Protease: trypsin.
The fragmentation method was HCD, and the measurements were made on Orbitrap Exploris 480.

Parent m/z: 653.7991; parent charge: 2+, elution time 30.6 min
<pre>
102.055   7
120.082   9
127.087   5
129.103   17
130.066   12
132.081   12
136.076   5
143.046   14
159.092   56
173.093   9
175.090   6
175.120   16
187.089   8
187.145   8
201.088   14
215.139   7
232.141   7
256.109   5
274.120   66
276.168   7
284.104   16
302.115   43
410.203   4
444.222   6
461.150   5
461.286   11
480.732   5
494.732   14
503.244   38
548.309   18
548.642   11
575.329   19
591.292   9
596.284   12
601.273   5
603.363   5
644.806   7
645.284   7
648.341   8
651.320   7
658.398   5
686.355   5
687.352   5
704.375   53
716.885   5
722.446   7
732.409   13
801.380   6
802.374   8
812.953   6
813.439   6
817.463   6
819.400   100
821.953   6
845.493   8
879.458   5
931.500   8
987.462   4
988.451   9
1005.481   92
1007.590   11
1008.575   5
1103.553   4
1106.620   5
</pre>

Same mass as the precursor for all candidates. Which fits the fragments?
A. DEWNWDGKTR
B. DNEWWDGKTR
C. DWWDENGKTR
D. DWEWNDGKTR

C = DWWDENGKTR. Matched b and y ions per candidate: 4 for A, 4 for B, 11 for C and 7 for D.

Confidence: 99%
Ion assignments: 102.055 (imm E), 159.092 (imm W), 175.120 (y1), 274.120 (a2), 276.168 (y2), 284.104 (b2-H2O), 302.115 (b2), 410.203 (y7^2), 461.286 (y4), 494.732 (y8-NH3^2), 503.244 (y8^2), 575.329 (y5), 596.284 (y9^2), 645.284 (p-NH3^2), 686.355 (y6-H2O), 687.352 (y6-NH3), 704.375 (y6), 802.374 (y7-NH3), 819.400 (y7), 987.462 (y8-H2O), 988.451 (y8-NH3), 1005.481 (y8)